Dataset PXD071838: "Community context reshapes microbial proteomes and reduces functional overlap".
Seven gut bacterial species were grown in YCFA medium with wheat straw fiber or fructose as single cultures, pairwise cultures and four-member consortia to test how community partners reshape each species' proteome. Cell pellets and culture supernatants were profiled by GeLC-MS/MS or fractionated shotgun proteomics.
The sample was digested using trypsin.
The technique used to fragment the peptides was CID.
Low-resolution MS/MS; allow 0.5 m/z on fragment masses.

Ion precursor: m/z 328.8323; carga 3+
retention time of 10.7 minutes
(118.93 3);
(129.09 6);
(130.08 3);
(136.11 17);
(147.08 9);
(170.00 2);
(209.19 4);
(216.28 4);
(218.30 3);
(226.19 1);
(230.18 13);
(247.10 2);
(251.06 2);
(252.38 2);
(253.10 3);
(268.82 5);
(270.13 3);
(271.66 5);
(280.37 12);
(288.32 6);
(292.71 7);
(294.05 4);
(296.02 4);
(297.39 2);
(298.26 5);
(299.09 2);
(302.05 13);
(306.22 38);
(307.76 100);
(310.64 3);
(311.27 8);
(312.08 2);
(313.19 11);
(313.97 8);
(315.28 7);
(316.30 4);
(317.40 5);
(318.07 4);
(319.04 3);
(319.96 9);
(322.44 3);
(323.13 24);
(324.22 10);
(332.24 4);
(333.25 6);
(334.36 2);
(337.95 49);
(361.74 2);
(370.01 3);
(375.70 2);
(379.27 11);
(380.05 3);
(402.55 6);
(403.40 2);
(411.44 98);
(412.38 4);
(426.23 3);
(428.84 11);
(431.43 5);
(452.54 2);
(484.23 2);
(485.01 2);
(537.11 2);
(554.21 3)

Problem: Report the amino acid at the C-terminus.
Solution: Lysine, symbol K.

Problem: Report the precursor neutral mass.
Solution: Take the m/z, subtract 1.00728, multiply what remains by 3, and you get 983.475 Da.

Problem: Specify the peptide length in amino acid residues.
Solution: Length: 8 residues.

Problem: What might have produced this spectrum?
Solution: YM(+15.99)DKVNAK
Chance of being right: 99%

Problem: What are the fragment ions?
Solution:
ion	m/z
imm Y	136.11
y1	147.08
y5^2	280.37
b2	311.27
precursor-18^3	323.13
y3	332.24
y6^2	337.95
y7^2	411.44
b3	426.23
b4	554.21

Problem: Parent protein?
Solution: Pyruvate:ferredoxin oxidoreductase (SAMN02745229_01393, A0A1M5XY24, Butyrivibrio fibrisolvens), residues 246 to 253; the same sequence is also encoded elsewhere (other genes: 1).

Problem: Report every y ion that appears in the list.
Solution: y1, y3, y5, y6 and y7.

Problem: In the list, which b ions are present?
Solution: b2, b3 and b4.